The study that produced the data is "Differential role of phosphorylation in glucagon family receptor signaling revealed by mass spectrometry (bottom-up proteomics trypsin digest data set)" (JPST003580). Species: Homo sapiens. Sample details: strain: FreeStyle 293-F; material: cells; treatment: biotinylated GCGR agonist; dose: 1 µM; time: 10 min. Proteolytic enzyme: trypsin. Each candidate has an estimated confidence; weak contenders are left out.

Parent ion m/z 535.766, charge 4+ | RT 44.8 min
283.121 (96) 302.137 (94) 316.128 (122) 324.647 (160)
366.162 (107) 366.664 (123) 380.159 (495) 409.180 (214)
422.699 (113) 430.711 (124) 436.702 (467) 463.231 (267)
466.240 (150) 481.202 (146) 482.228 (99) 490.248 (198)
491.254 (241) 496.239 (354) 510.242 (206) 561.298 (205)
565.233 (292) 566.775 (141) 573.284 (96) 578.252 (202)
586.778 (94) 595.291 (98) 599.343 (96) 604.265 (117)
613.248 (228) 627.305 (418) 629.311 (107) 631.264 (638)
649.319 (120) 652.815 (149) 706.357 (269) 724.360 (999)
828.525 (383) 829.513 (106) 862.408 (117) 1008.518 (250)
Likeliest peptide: [Carbamidomethyl]-HPDSHQLFIGNLPHEVDK
ID confidence: tentative
Other contenders: HPDSH[Carbamidomethyl]QLFIGNLPHEVDK, speculative; H[Carbamidomethyl]PDSHQLFIGNLPHEVDK, speculative
Interpreted peaks, assuming the first: y6+ 724.36, b5+ 631.26, b6++ 380.16, b7++ 436.70, y5+ 627.31, y9-NH3++ 496.24, internal-PDSHQ 565.23, y6-H2O+ 706.36, internal-PHEV 463.23, y9+ 1008.52, b5-H2O+ 613.25, b8++ 510.24, y10++ 561.30, internal-PHEVD 578.25, y4+ 490.25, internal-SHQL 466.24, internal-HEVD 481.20, b9++ 566.78, b5++ 316.13, y17+++ 649.32, b10++ 595.29, b10-NH3++ 586.78